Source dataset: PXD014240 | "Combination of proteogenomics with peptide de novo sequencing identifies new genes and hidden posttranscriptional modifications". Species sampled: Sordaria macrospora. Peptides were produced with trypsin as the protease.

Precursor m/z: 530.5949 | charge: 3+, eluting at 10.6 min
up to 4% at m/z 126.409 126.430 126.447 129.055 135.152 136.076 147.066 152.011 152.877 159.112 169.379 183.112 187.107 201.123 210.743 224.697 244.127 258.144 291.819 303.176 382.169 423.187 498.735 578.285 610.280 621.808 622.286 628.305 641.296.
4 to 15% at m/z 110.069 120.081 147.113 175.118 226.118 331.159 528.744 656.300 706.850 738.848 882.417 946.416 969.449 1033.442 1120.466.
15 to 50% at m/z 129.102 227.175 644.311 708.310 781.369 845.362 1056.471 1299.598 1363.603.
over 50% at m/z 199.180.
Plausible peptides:
1) LLGSVSSTHGNSM[Oxidation]GAR	high, 99%
PTMs: oxidation on M13 | Calculated monoisotopic mass: 1588.7628 Da | From protein: WSC domain-containing protein (SMACR_04850, A0A8S8ZXU5) | Specificity: one end was not made by the enzyme
Assigned peaks:
y1	175.12
y3	303.18
y7	708.31
y8	845.36
y8^2+	423.19
y9	946.42
y10	1033.44
y11	1120.47
y12^2+	610.28
y14	1363.60
y15^2+	738.85
b2	227.18
b13^2+	644.31
y8-64	781.37
y9-64	882.42
y10-64	969.45
y14-64	1299.60
y15-64^2+	706.85
a2	199.18
int(SV-28)	159.11
int(SV)	187.11
int(GSV-18)	226.12
int(GSV)	244.13
int(LGS)	258.14
int(GSVS)	331.16
imm. H	110.07